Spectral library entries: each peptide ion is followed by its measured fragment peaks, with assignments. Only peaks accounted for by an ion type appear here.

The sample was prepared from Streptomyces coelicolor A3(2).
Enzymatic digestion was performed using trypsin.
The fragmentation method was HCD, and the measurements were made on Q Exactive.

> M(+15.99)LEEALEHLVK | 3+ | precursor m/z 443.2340
102.055;27 imm(E)
110.071;100 imm(H)
129.101;60 y1-H2O
130.086;38 y1-NH3
147.112;33 y1
197.127;15 b2-CH4SO
233.130;20 a2
246.178;5 y2
248.662;5 y4 2+
326.168;7 b3-CH4SO
350.216;5 int. HLV
359.263;5 y3
362.179;6 a3
369.724;5 y6 2+
380.192;30 int. LEH
390.169;4 b3
455.209;4 b4-CH4SO
493.275;5 int. LEHL
496.320;15 y4
526.250;13 b5-CH4SO
625.362;6 y5
738.449;6 y6
Estimated probability: 0.99

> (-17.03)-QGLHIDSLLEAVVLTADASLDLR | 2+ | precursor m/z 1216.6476
110.071;19 imm(H)
175.117;12 y1
288.200;82 y2
419.201;100 b4
504.291;19 a5
532.286;20 b5
647.310;46 b6
674.370;12 y6
734.340;14 b7
829.416;23 b8-H2O
847.434;13 b8
960.504;19 b9
961.489;19 y9
1074.566;14 y10
1089.554;22 b10
1160.584;20 b11
1272.698;16 y12
1343.721;17 y13
1472.781;17 y14
Estimated probability: 0.99

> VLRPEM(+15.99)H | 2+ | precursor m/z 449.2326
104.053;4 imm(M)
110.071;100 imm(H)
112.086;11 imm(R-NH3)
156.076;45 y1
185.163;15 a2
213.158;4 b2
239.112;5 y2-CH4SO
341.262;4 a3
369.258;17 b3
417.233;6 precursor-CH4SO 2+
595.352;32 b5
678.389;8 b6-CH4SO
Estimated probability: 0.95